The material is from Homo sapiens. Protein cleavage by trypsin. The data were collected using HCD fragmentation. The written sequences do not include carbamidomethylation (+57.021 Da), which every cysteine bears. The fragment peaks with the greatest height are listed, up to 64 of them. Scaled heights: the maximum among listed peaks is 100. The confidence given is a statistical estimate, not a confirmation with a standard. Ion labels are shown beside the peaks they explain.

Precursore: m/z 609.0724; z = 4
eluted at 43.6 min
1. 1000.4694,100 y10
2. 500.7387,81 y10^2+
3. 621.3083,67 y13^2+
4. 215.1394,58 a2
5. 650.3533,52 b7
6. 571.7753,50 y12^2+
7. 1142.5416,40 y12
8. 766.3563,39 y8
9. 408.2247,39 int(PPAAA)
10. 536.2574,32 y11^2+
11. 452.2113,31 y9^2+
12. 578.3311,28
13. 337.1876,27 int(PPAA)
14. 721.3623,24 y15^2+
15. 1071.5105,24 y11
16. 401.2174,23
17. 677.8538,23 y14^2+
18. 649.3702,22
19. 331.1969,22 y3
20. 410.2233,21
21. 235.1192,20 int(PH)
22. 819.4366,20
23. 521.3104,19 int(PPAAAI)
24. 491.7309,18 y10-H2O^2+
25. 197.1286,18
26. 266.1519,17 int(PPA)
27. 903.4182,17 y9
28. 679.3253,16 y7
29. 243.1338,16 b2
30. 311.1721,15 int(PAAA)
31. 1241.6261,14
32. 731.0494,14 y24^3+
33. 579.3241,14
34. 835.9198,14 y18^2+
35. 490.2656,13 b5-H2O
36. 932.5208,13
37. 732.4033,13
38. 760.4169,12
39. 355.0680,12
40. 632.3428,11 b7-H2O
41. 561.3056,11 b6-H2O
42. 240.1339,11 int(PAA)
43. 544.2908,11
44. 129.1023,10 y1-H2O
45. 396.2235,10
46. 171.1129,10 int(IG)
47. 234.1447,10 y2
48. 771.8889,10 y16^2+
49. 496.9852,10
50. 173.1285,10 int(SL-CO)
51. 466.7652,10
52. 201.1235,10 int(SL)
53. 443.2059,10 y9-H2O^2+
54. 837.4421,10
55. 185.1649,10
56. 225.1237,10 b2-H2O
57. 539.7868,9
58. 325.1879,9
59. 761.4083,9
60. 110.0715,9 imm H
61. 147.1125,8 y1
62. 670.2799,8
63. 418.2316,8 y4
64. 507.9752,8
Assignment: ELPPAAAIGATSLVAAPHSSSSSPSK (99%)
Mods: none | Elemental formula: C105H173N29O37 | Theoretical neutral mass: 2432.2547 Da | Mass error: +2.4 ppm | Cleavages seen: 17 of 25 | Protein match: GTPase-activating protein and VPS9 domain-containing protein 1 (GAPVD1, Q14C86) | Protein positions: 928-953 | Stretches of unproven order: E1-L2, P3-A7, G9-A10